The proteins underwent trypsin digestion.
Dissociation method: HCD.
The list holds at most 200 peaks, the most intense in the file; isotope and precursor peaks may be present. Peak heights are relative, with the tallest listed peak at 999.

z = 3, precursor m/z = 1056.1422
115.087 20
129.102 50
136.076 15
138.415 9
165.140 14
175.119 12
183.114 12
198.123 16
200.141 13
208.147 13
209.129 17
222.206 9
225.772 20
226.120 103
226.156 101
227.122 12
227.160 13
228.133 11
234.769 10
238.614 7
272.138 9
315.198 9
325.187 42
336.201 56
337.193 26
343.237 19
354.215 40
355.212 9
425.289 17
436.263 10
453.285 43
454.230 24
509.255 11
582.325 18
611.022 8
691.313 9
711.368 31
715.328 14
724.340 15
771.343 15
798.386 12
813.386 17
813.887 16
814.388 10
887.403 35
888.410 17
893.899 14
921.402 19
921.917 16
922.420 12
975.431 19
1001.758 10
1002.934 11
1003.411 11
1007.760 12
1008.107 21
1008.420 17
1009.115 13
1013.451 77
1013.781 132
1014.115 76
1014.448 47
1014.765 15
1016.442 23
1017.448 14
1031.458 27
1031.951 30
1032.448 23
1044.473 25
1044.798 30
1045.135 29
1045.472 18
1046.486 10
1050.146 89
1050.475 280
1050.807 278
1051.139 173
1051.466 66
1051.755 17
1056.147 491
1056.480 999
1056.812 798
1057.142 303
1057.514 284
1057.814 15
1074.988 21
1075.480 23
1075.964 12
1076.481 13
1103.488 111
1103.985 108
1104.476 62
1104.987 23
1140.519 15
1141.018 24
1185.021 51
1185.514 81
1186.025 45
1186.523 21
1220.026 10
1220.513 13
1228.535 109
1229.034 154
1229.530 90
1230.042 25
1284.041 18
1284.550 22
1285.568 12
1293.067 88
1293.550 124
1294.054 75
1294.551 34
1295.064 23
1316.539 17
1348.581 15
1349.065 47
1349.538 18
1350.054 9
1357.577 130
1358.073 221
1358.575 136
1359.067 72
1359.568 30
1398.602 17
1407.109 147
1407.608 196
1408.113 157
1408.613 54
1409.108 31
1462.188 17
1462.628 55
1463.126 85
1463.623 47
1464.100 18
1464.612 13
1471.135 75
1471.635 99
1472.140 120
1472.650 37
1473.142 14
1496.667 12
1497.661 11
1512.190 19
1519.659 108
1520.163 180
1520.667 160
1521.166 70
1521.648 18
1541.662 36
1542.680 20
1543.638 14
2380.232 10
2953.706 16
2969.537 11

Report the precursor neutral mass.
The value is 3165.405 Da, the product of (m/z − 1.00728) and 3.

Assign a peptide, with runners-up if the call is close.
KPQVEESYGSGYGSRPQGGGEEYGSAGYGGR
Confidence in the match: almost certain

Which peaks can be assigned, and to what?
{"136.076": "imm. Y", "175.119": "y1", "198.123": "internal PQ-28", "200.141": "internal QV-28", "208.147": "b2-18", "209.129": "b2-17", "226.120": "internal PQ", "226.156": "b2", "227.122": "internal PQ 13C", "227.160": "b2 13C", "228.133": "internal QV", "272.138": "y3-17", "325.187": "internal PQV", "336.201": "b3-18", "337.193": "b3-17", "354.215": "b3", "425.289": "a4", "436.263": "b4-17", "453.285": "b4", "454.230": "internal PQVE", "509.255": "y5", "582.325": "b5", "711.368": "b6", "724.340": "y8", "771.343": "y16(2+)", "798.386": "b7", "813.386": "b15(2+)", "813.887": "b15(2+) 13C", "814.388": "b15(2+) 13C2", "887.403": "y9", "888.410": "y9 13C", "921.402": "y19(2+)", "1002.934": "y20(2+)", "1013.451": "y30(3+)", "1013.781": "y30(3+) 13C", "1014.115": "y30(3+) 13C2", "1014.448": "y30(3+) 13C3", "1016.442": "y10", "1017.448": "y10 13C", "1031.458": "y21(2+)", "1031.951": "y21(2+) 13C", "1032.448": "y21(2+) 13C2", "1050.146": "prec-18(3+)", "1050.475": "prec-17(3+)", "1050.807": "prec-17(3+) 13C", "1051.139": "prec-17(3+) 13C2", "1051.466": "prec-17(3+) 13C3", "1056.147": "prec(3+)", "1056.480": "prec(3+) 13C", "1056.812": "prec(3+) 13C2", "1057.142": "prec(3+) 13C3", "1074.988": "y22(2+)", "1075.480": "y22(2+) 13C", "1103.488": "y23(2+)", "1103.985": "y23(2+) 13C", "1140.519": "b22(2+)", "1141.018": "b22(2+) 13C", "1185.021": "y24(2+)", "1185.514": "y24(2+) 13C", "1186.025": "y24(2+) 13C2", "1186.523": "y24(2+) 13C3", "1220.026": "y25-17(2+)", "1228.535": "y25(2+)", "1229.034": "y25(2+) 13C", "1229.530": "y25(2+) 13C2", "1230.042": "y25(2+) 13C3", "1284.041": "y26-18(2+)", "1284.550": "y26-18(2+) 13C", "1293.067": "y26(2+)", "1316.539": "y14", "1348.581": "y27-18(2+)", "1349.065": "y27-17(2+)", "1357.577": "y27(2+)", "1358.073": "y27(2+) 13C", "1358.575": "y27(2+) 13C2", "1359.067": "y27(2+) 13C3", "1398.602": "y28-17(2+)", "1407.109": "y28(2+)", "1407.608": "y28(2+) 13C", "1408.113": "y28(2+) 13C2", "1408.613": "y28(2+) 13C3", "1462.628": "y29-17(2+)", "1463.126": "y29-17(2+) 13C", "1463.623": "y29-17(2+) 13C2", "1471.135": "y29(2+)", "1471.635": "y29(2+) 13C", "1472.140": "y29(2+) 13C2", "1472.650": "y29(2+) 13C3", "1496.667": "b30(2+)", "1519.659": "y30(2+)", "1520.163": "y30(2+) 13C", "1520.667": "y30(2+) 13C2", "1521.166": "y30(2+) 13C3", "1541.662": "y16"}